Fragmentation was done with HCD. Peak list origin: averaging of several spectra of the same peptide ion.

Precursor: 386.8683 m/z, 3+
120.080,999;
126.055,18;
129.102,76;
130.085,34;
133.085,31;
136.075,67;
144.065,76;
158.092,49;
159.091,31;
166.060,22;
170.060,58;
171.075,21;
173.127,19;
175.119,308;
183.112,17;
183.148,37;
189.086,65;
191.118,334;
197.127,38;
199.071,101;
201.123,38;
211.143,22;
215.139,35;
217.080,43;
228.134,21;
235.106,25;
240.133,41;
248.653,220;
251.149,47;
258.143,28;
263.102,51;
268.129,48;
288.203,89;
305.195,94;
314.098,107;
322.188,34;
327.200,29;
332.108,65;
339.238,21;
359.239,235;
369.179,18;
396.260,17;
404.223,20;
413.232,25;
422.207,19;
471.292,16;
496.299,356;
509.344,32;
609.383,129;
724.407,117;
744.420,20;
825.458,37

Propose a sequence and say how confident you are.
AFDTDIHALR, secure, 99%

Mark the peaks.
120.080 imm(F), 496.299 y4+, 191.118 a2+, 175.119 y1+, 359.239 y3+, 248.653 y4++, 609.383 y5+, 724.407 y6+, 314.098 DTD-H2O internal, 199.071 DT-H2O internal, 305.195 y5++, 288.203 y2+, 189.086 DT-CO internal, 332.108 DTD internal, 263.102 FD internal, 158.092 y1-NH3+, 251.149 IH internal, 217.080 DT internal, 825.458 y7+, 322.188 IHA internal, 235.106 FD-CO internal, 413.232 y7++, 404.223 y7-H2O++

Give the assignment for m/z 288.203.
m/z 288.203 is due to y2+, that is, the last 2 residues (LR), charge 1+.